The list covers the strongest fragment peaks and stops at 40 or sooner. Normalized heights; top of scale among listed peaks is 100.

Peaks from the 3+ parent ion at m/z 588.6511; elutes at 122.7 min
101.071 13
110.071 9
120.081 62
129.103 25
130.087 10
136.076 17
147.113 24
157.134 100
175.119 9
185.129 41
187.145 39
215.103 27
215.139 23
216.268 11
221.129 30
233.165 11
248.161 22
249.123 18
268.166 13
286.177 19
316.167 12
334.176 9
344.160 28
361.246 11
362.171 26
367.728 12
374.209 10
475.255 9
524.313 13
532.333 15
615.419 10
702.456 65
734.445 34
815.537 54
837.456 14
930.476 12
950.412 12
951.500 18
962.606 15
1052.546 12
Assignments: y1 +K (147.113), y2 +T (248.161), y3 +I (361.246), y4 +Y (524.313), y6 +PL (734.445), y6(2+) (367.728), y7 +C (837.456), y8 +N (951.500), y9 +T (1052.546), b2 +AI (185.129), b3 +T (286.177), y1-18 (129.103), y1-17 (130.087), b3-18 (268.166), a2 (157.134), internal NQT (344.160), internal PLY (374.209), imm Q (101.071), imm Y (136.076)
Candidate peptides: {"AITIANQTNCPLYITK": "firm"}
Mods: none
Calculated monoisotopic mass: 1762.9288 Da
Share of listed intensity explained: 48%
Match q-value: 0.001
Species: Homo sapiens
Stretches of unproven order: A1-I2, I4-Q7, P11-L12

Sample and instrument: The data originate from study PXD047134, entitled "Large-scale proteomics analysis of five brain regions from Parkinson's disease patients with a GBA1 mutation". Source species: Homo sapiens. Sample details: material: brain tissue; clinical group: idiopathic Parkinson's disease. The proteins underwent trypsin digestion. Instrument: Q Exactive HF, HCD.